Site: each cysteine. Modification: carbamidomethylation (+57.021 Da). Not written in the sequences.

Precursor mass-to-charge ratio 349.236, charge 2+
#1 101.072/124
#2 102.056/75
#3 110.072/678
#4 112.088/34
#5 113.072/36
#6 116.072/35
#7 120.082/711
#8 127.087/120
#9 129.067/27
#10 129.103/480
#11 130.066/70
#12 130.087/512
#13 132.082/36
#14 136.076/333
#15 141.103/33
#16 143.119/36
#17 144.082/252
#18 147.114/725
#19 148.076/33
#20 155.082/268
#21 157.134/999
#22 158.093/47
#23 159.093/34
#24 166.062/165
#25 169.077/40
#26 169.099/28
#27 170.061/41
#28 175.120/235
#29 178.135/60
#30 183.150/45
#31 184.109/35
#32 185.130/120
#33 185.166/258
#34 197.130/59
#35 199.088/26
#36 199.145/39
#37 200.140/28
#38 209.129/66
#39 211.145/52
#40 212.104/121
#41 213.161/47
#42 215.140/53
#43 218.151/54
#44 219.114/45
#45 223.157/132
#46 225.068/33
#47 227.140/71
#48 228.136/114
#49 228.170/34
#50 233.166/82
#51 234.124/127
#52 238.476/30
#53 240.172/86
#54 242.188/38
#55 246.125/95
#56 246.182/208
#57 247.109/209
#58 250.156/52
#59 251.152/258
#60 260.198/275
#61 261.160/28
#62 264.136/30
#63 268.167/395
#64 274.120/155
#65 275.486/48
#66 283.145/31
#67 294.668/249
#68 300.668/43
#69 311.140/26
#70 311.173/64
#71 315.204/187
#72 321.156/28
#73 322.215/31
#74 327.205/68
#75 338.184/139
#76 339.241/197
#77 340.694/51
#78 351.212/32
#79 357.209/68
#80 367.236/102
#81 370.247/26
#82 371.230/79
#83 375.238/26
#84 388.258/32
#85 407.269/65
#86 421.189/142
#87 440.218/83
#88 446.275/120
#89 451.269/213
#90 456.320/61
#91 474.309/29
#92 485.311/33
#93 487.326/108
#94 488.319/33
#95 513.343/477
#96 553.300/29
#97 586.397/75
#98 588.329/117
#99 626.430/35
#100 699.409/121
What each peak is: {"y1-H2O": 129.103, "y1-NH3": 130.087, "y1": 147.114, "a2": 157.134, "b2": 185.130, "y2-H2O": 228.170, "y2": 246.182, "internal IGP": 268.167, "internal GPLV": 367.236, "y4": 456.320, "y5": 513.343, "y6": 626.430}
Proposed peptide: AIGPLVK
P(correct): 0.95
Mods: none | Formula: C33H60N8O8 | Monoisotopic mass: 696.4534 Da | Matched intensity: 32% | Cleavages seen: 5 of 6 | Precursor neutral mass: 696.457 Da

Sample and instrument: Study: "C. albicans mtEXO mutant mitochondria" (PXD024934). Species: Candida albicans. Sample details: material: isolated mitochondria; extract: FASP trypsin digest. Protein cleavage by trypsin. The mass spectrometer used was LTQ Orbitrap Elite, with HCD as the fragmentation method.